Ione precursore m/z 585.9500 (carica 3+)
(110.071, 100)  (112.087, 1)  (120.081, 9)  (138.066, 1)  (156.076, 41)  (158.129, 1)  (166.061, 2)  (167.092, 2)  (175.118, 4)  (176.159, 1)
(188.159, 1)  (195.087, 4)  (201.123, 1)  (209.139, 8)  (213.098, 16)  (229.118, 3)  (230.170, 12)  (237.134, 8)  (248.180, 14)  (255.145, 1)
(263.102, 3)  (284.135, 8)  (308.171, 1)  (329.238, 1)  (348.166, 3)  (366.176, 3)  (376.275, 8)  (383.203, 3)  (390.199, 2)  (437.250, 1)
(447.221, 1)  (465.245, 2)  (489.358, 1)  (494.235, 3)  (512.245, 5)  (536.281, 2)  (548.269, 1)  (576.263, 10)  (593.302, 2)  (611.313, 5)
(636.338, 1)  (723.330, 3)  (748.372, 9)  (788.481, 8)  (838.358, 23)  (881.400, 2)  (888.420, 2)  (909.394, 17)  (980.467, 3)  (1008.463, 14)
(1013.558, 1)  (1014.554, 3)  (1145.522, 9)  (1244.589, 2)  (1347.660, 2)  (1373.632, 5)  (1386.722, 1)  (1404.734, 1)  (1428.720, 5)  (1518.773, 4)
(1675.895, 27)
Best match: (+229.16)-C(+57.02)GEFDAVHVEVAGH
Confidence: very strong
PTMs: a TMT 6/10/11-plex tag on the N-terminus and carbamidomethylation on C1
Theoretical neutral mass: 1754.8249 Da
Intensity explained: 78%
Termini: one end was not made by the enzyme
Order not fixed by the main ion series: none
Assigned peaks: H immonium = 110.071, F immonium = 120.081, y1-H2O = 138.066, y1 = 156.076, y2-H2O = 195.087, int VE-CO = 201.123, int VH-CO = 209.139, y2 = 213.098, int VE = 229.118, tag ion = 230.170, int VH = 237.134, int FD = 263.102, y3 = 284.135, int AVH = 308.171, int HVE-H2O = 348.166, int HVE = 366.176, y4 = 383.203, b1 = 390.199, b2 = 447.221, int VHVE = 465.245, y5-H2O = 494.235, y5 = 512.245, a3 = 548.269, b3 = 576.263, y6-H2O = 593.302, y6 = 611.313, b4 = 723.330, y7 = 748.372, b5 = 838.358, a6 = 881.400, b6 = 909.394, a7 = 980.467, b7 = 1008.463, b8 = 1145.522, b9 = 1244.589, b10 = 1373.632

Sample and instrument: The sample analysed here came from Nematostella vectensis. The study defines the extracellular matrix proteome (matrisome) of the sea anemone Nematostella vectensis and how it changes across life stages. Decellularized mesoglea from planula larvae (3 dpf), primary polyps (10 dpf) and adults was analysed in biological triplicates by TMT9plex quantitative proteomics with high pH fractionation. Sample conditions: material: decellularized mesoglea (extracellular matrix). The proteins had been digested by trypsin. Which instrument? Q Exactive.